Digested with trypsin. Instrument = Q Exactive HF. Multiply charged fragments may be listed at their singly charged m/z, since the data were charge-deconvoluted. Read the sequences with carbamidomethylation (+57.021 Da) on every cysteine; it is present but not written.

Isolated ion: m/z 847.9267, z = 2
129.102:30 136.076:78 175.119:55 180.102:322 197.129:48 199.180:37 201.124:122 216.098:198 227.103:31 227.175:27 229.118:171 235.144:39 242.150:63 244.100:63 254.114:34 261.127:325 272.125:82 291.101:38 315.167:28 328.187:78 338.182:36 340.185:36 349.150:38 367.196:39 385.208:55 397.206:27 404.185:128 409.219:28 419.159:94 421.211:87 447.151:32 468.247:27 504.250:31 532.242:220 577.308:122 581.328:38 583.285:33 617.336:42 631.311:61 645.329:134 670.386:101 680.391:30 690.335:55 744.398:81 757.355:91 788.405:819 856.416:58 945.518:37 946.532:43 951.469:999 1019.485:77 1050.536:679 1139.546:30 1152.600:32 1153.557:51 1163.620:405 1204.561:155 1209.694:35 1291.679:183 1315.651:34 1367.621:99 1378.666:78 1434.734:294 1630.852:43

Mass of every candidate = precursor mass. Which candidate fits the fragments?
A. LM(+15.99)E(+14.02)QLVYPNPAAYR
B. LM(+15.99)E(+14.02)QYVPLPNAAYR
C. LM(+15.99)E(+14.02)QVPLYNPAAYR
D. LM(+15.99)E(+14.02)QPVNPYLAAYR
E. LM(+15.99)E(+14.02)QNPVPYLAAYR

Answer: A
Matched b and y ion counts: 15 for A, 9 for B, 11 for C, 9 for D and 9 for E.

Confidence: 0.90
Explained peaks: 175.119 -> y1 +R, 338.182 -> y2 +Y, 409.219 -> y3 +A, 577.308 -> y5 +PA, 788.405 -> y7 +PN, 951.469 -> y8 +Y, 1050.536 -> y9 +V, 1163.620 -> y10 +L, 1291.679 -> y11 +Q, 1434.734 -> y12 +E(+14.02), 261.127 -> b2 +LM(+15.99), 404.185 -> b3 +E(+14.02), 532.242 -> b4 +Q, 645.329 -> b5 +L, 744.398 -> b6 +V, 197.129 -> b2-CH4SO, 340.185 -> b3-CH4SO, 468.247 -> b4-CH4SO, 581.328 -> b5-CH4SO, 504.250 -> a4, 617.336 -> a5, 242.150 -> int(QL), 254.114 -> int(E(+14.02)Q-H2O), 272.125 -> int(E(+14.02)Q), 291.101 -> int(M(+15.99)E(+14.02)), 367.196 -> int(E(+14.02)QL-H2O), 385.208 -> int(E(+14.02)QL), 419.159 -> int(M(+15.99)E(+14.02)Q), 136.076 -> imm(Y)